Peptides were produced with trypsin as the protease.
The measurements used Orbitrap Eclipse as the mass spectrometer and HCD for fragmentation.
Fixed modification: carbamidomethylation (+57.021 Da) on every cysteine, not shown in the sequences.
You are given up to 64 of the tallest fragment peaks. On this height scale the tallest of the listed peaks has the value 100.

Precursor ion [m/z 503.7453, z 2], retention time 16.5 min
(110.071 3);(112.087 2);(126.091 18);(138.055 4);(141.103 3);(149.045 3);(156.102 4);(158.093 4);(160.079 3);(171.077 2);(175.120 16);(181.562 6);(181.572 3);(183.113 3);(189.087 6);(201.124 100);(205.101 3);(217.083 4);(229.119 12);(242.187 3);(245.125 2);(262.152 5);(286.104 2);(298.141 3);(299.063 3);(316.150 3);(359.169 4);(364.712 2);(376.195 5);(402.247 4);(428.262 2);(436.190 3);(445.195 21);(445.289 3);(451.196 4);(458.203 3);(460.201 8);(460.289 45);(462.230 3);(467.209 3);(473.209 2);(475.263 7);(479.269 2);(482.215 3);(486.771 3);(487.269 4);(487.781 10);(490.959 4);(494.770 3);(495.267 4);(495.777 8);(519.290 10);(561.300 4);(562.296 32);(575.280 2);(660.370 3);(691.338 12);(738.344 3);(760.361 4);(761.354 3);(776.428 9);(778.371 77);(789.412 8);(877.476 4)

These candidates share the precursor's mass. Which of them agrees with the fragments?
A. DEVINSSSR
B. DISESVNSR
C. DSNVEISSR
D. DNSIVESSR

DISESVNSR, option B. Match counts for b and y ions: 2 for A, 10 for B, 2 for C and 2 for D.

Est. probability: 0.99
Labelled peaks: 112.09: imm. R-NH3, 158.09: y1-NH3, 175.12: y1, 189.09: internal SE-CO, 201.12: a2, 217.08: internal SE, 229.12: b2, 245.13: y2-NH3, 262.15: y2, 298.14: b3-H2O, 316.15: b3, 359.17: y3-NH3, 376.20: y3, 445.20: b4, 475.26: y4, 562.30: y5, 691.34: y6, 760.36: y7-H2O, 778.37: y7